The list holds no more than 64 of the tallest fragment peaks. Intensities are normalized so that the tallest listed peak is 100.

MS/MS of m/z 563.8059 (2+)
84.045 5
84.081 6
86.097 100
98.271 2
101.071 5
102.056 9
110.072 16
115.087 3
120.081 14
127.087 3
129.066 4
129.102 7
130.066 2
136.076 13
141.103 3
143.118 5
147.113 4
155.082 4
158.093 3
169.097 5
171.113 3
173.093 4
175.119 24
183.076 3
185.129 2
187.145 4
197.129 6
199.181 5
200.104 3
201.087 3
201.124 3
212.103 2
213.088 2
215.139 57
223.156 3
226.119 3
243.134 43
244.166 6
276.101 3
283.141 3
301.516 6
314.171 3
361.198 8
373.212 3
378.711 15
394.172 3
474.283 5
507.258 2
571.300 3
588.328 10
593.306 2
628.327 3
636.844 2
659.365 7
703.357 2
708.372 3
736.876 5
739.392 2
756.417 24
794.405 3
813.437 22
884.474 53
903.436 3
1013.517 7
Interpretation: IEAGPANIWR
Estimated probability: 0.99
Mods: none | Monoisotopic mass: 1125.5931 Da | Bonds covered: 9 of 9 | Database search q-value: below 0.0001 | Protein: Threonine synthase (thrC, A0ABY6I7D7) | Neutral mass: 1125.597 Da | Order taken from the database: none
Assigned peaks: {"y1": 175.119, "y2": 361.198, "y3": 474.283, "y4": 588.328, "y5": 659.365, "y6": 756.417, "y6^2": 378.711, "y7": 813.437, "y8": 884.474, "y9": 1013.517, "y9^2": 507.258, "b2": 243.134, "b3": 314.171, "y1-NH3": 158.093, "y4-NH3": 571.300, "y6-NH3": 739.392, "a2": 215.139, "internal-AG-CO": 101.071, "internal-GP-CO": 127.087, "internal-AG": 129.066, "internal-PA-CO": 141.103, "internal-GP": 155.082, "internal-PA": 169.097, "internal-EA-CO": 173.093, "internal-EA-H2O": 183.076, "internal-EA": 201.087, "internal-AGP": 226.119, "internal-PAN": 283.141, "imm E-H2O": 84.045, "imm L/I": 86.097, "imm E": 102.056}

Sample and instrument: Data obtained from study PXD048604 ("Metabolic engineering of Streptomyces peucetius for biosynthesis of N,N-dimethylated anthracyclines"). Organism of origin: Streptomyces peucetius subsp. caesius. Digest: trypsin. Instrument used: Q Exactive HF. Fragmentation used: HCD.